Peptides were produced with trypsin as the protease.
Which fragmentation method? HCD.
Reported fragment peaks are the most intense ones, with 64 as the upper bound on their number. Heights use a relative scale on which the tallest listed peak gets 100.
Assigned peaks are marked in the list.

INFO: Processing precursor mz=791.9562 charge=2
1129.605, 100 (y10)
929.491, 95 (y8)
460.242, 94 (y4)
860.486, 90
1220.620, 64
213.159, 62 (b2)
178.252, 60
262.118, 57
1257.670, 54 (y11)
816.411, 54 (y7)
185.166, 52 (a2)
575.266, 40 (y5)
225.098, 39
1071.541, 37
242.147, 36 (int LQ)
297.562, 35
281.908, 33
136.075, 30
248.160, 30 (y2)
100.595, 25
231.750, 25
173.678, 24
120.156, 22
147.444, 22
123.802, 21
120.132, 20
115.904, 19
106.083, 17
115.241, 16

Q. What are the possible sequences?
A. LVLQSILIQDPDTK [confident, 99%]